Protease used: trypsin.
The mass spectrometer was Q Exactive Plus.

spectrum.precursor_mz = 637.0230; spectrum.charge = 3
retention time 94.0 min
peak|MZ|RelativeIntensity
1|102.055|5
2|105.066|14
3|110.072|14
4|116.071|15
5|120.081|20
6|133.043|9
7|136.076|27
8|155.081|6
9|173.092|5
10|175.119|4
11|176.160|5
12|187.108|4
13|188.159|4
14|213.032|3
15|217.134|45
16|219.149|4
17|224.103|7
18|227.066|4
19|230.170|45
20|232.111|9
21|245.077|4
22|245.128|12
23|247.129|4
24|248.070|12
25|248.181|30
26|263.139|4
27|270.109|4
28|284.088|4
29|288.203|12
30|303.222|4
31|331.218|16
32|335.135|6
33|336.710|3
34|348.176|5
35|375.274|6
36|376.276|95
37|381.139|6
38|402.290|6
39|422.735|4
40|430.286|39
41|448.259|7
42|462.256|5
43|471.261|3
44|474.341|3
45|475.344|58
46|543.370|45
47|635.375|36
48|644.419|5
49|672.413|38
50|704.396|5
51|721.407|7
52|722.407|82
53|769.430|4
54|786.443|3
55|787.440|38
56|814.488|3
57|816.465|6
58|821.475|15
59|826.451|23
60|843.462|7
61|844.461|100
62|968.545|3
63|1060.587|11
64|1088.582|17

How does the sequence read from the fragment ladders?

With m/z 637.0230 and charge 3+, the precursor has a neutral mass of 1908.047 Da.

The y series is read from the C-terminus and starts from water plus a proton (19.018):
y1 376.276: +357.258 = K(+229.16)
y2 475.344: +99.068 = V
y3 635.375: +160.031 = C(+57.02)
y4 722.407: +87.032 = S
y5 821.475: +99.068 = V
y6 968.545: +147.070 = F
From the last y ion to the intact peptide (MH+): 940.51 = a gap, not read here

Beginning at a proton (1.007), read the b ions from the N-terminus:
b1 331.218: +330.211 = T with the terminal +229.16
b2 430.286: +99.068 = V
b3 543.370: +113.084 = L/I
b4 672.413: +129.043 = E
b5 787.440: +115.027 = tentatively D
b6 844.461: +57.021 = G
b8 1088.582: +244.121 = a gap that may be F + P, or L/I + M (this step gives no order)

Given the precursor mass, the b ion at 844.461 and the y ion at 968.545 break bonds that are 97.06 apart: P

Combined: [+229.1629]-TVLE<gap 115.027>GPFVSC[+57.0215]VK[+229.1629]. These steps give only the mass of each gap. L is written for L/I.

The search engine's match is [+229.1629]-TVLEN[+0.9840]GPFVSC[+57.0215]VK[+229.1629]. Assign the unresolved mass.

115.027 = N[+0.9840] (calculated 115.027)
Total: 1908.043 Da calculated, 1908.047 Da from the precursor.

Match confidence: very strong
Assigned peaks: immonium E (102.055), immonium F (120.081), immonium C(cam) (133.043), int GP (155.081), int VS (187.108), int PF-CO (217.134), int EN[+0.9840]-H2O (227.066), intact tag (230.170), int EN[+0.9840] (245.077), int PF (245.128), int SC[+57.0215] (248.070), int N[+0.9840]GP (270.109), a1 (303.222), b1 (331.218), y1 (376.276), a2 (402.290), b2 (430.286), y2 (475.344), b3 (543.370), y3 (635.375), a4 (644.419), b4 (672.413), y4-H2O (704.396), y4 (722.407), b5-H2O (769.430), b5 (787.440), a6 (816.465), y5 (821.475), b6-H2O (826.451), b6 (844.461), y6 (968.545), a8 (1060.587), b8 (1088.582)